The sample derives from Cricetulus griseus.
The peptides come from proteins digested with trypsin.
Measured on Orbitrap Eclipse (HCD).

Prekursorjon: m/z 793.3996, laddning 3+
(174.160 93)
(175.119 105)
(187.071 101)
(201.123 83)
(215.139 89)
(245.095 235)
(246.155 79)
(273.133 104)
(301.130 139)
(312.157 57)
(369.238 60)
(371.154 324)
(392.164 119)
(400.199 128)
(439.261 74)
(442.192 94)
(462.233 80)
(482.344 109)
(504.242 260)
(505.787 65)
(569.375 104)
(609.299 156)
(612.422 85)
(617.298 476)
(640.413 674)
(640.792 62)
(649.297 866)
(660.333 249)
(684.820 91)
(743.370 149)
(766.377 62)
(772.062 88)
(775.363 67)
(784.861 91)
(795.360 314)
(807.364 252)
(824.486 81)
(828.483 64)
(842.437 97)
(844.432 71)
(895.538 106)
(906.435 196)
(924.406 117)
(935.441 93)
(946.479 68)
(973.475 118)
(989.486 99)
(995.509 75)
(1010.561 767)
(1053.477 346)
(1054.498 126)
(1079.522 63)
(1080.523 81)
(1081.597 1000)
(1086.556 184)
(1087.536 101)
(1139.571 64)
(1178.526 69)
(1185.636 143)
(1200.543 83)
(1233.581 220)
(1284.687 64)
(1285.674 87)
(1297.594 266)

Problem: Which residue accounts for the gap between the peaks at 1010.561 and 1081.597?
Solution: The residue matching the gap of 71.036 is alanine (A), residue mass 71.037.

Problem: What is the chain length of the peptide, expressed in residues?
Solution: 22 residues.

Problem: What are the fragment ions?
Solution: {"y_4": 504.24, "y_6": 660.33, "y_7": 807.36, "y_8": 906.44, "y_10": 1200.54, "y_11": 1297.59, "y_11^2": 649.30, "y_12^2": 684.82, "b_4": 482.34, "b_5": 569.38, "b_6": 640.41, "b_7^2": 369.24, "b_8": 824.49, "b_9": 895.54, "b_10": 1010.56, "b_10^2": 505.79, "b_11": 1081.60, "y_7-64": 743.37, "y_8-64": 842.44, "y_11-64^2": 617.30, "y_11-17^2": 640.79, "b_9-18^2": 439.26, "a_6": 612.42, "precursor-64^3": 772.06, "int(AD)": 187.07, "int(IS)": 201.12, "int(PM[Oxidation])": 245.10, "int(PSAD)": 371.15, "int(PM[Oxidation]F)": 392.16, "int(PSADA)": 442.19}

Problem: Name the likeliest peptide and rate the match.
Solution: RVIISAPSADAPM[Oxidation]FVM[Oxidation]GVNQDK
Assignment confidence: 0.99
Alternatives: none

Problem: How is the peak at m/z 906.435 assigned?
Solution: At m/z 906.435: y_8, corresponding to the last 8 residues (VMGVNQDK), charge 1+.

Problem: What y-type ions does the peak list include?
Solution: y4, y6, y7, y8, y10, y11 and y12.